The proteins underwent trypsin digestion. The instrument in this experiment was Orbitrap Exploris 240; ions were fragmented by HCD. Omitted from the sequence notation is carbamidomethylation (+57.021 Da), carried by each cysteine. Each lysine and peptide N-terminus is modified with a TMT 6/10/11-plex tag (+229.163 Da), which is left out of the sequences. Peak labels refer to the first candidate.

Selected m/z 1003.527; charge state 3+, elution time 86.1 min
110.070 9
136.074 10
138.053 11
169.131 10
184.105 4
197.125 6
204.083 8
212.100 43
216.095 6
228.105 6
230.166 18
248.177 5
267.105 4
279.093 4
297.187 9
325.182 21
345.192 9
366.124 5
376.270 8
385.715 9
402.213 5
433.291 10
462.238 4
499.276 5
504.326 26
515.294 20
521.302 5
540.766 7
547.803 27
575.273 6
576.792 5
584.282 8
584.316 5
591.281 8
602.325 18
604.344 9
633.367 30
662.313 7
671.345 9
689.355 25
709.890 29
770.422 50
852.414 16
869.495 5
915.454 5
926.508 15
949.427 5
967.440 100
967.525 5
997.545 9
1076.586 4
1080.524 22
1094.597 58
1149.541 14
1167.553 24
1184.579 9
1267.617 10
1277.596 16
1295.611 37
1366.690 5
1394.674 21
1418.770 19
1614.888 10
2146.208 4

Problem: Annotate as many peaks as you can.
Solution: y1 = 376.270, y2 = 433.291, y3 = 504.326, y4 = 633.367, y5 = 770.422, y5²⁺ = 385.715, y6 = 869.495, y7 = 926.508, y8 = 997.545, y8²⁺ = 499.276, y9 = 1094.597, y9²⁺ = 547.803, y10²⁺ = 604.344, y12 = 1418.770, y12²⁺ = 709.890, y14 = 1614.888, b1 = 345.192, b2 = 402.213, b3 = 515.294, b4 = 602.325, b5 = 689.355, b6 = 852.414, b7 = 967.440, b8 = 1080.524, b9 = 1167.553, b10 = 1295.611, b11 = 1394.674, y9-H2O = 1076.586, b4-H2O = 584.316, b5-H2O = 671.345, b7-H2O = 949.427, b9-H2O = 1149.541, b10-H2O = 1277.596, a10 = 1267.617, a11 = 1366.690, int VP-CO = 169.131, int PN-CO = 184.105, int VP = 197.125, int PN = 212.100, int SQ = 216.095, int HE = 267.105, int YD = 279.093, int QVP = 325.182, int SYD = 366.124, int PAGVH = 462.238, int PVPNL = 521.302, int PAGVHE = 591.281, Imm-H = 110.070, Imm-Y = 136.074, whole tag = 230.166

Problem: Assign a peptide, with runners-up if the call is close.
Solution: DGLSSYDLSQVPVPNLPAGVHEAGK - confident, 99%

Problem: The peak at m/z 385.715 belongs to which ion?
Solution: The ion y5²⁺ accounts for m/z 385.715: the last 5 residues (HEAGK), charge 2+.

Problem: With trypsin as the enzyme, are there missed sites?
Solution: Zero.

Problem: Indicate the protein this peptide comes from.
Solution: Aryl hydrocarbon receptor nuclear translocator 2 (Arnt2, Q61324), residues 454 to 478.

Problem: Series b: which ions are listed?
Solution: b1, b2, b3, b4, b5, b6, b7, b8, b9, b10 and b11.